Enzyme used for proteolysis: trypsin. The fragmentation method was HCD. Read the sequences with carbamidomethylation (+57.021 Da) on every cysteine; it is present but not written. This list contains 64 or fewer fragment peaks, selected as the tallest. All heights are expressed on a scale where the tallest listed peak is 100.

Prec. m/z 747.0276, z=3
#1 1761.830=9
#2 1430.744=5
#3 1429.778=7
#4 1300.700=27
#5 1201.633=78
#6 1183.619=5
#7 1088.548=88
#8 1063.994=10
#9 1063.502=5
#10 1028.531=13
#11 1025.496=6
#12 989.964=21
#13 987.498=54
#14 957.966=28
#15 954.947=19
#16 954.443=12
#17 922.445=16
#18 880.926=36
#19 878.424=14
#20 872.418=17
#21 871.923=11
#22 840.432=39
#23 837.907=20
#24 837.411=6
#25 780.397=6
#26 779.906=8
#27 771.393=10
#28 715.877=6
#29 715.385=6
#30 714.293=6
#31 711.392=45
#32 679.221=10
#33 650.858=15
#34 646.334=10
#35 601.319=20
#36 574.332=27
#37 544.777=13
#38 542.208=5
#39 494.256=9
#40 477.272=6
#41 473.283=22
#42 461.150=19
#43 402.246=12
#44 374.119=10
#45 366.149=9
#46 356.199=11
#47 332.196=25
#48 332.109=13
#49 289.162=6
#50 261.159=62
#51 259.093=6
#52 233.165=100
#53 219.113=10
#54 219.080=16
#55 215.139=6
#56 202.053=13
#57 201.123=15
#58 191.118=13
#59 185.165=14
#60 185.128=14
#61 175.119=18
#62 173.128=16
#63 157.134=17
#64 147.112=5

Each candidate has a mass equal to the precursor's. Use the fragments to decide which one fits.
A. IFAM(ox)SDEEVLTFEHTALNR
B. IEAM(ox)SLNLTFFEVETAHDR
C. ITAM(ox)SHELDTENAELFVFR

IFAM(ox)SDEEVLTFEHTALNR, listed as A. How many b and y ions does each candidate match? 23 for A, 2 for B and 3 for C.

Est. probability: 0.99
Marked peaks:
| m/z | ion |
|---|---|
| 175.119 | y(1) |
| 289.162 | y(2) |
| 402.246 | y(3) |
| 473.283 | y(4) |
| 574.332 | y(5) |
| 711.392 | y(6) |
| 356.199 | y(6)(2+) |
| 840.432 | y(7) |
| 987.498 | y(8) |
| 494.256 | y(8)(2+) |
| 1088.548 | y(9) |
| 544.777 | y(9)(2+) |
| 1201.633 | y(10) |
| 601.319 | y(10)(2+) |
| 1300.700 | y(11) |
| 650.858 | y(11)(2+) |
| 837.411 | y(14)(2+) |
| 880.926 | y(15)(2+) |
| 954.443 | y(16)(2+) |
| 989.964 | y(17)(2+) |
| 1063.502 | y(18)(2+) |
| 261.159 | b(2) |
| 332.196 | b(3) |
| 1183.619 | y(10)-18 |
| 871.923 | y(15)-18(2+) |
| 872.418 | y(15)-17(2+) |
| 922.445 | y(16)-64(2+) |
| 957.966 | y(17)-64(2+) |
| 233.165 | a(2) |
| 157.134 | AL-28 internal |
| 185.128 | AL internal |
| 191.118 | FA-28 internal |
| 215.139 | LT internal |
| 219.080 | AM(ox) internal |
| 219.113 | FA internal |
| 259.093 | EE internal |
| 332.109 | SDE internal |
| 366.149 | FAM(ox) internal |
| 374.119 | DEE internal |
| 461.150 | SDEE internal |
| 954.947 | y(16)(2+) M+1 |